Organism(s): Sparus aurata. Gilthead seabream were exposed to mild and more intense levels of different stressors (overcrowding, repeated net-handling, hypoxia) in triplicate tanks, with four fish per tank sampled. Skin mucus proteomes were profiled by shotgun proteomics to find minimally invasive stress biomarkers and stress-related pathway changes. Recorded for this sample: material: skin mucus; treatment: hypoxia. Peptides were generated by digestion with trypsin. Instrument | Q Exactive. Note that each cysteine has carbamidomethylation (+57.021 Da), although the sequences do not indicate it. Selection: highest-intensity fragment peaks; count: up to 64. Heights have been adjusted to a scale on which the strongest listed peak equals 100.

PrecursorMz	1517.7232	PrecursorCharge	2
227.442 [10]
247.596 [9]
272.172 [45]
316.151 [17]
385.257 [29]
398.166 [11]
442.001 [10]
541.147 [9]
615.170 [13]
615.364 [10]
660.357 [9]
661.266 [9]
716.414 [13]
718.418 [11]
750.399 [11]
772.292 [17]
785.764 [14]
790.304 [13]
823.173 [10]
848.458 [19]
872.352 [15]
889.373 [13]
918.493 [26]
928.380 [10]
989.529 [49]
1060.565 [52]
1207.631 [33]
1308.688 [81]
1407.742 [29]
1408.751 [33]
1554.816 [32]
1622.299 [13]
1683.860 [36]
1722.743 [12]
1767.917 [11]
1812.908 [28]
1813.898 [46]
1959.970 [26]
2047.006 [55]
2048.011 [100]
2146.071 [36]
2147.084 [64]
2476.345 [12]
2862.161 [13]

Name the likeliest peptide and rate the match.
SLDMDGNGVVSFEEFVTFAAAMTMVLPR [very strong, 99%]

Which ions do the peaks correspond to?
272.172 -> y2 +PR | 385.257 -> y3 +L | 615.364 -> y5 +MV | 716.414 -> y6 +T | 918.493 -> y8 +AM | 989.529 -> y9 +A | 1060.565 -> y10 +A | 1207.631 -> y11 +F | 1308.688 -> y12 +T | 1407.742 -> y13 +V | 1554.816 -> y14 +F | 1683.860 -> y15 +E | 1812.908 -> y16 +E | 1959.970 -> y17 +F | 2047.006 -> y18 +S | 2146.071 -> y19 +V | 316.151 -> b3 +SLD | 790.304 -> b8 | 889.373 -> b9 +V | 772.292 -> b8-H2O | 872.352 -> b9-NH3 | 1408.751 -> y13 13C | 1813.898 -> y16 13C | 2048.011 -> y18 13C | 2147.084 -> y19 13C